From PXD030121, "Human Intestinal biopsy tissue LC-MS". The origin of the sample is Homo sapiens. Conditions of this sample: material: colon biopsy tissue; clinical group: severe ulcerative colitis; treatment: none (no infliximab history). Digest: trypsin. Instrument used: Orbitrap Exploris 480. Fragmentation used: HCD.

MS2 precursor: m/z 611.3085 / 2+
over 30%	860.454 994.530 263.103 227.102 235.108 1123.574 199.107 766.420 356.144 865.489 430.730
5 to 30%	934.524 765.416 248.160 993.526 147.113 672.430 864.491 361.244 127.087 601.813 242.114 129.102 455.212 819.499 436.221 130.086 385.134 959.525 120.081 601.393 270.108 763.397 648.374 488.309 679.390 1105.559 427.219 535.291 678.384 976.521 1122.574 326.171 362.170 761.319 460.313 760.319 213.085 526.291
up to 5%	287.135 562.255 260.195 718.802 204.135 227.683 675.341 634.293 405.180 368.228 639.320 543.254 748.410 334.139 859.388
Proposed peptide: DFVPDIVTMGK [99%]
Calculated mass: 1220.6111 Da | Precursor mass error: -7.1 ppm | Cleavages seen: 8 of 10 | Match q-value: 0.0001 | Neutral mass: 1220.602 Da | Order taken from the database: D1-F2, T8-M9
Labelled peaks: {"imm F": 120.08, "y1-H2O": 129.10, "y1-NH3": 130.09, "y1": 147.11, "y2": 204.14, "a2": 235.11, "b2": 263.10, "internal PDI": 326.17, "b3": 362.17, "y8^2": 430.73, "y4": 436.22, "y5": 535.29, "y6": 648.37, "y7": 763.40, "y8": 860.45, "y9": 959.53}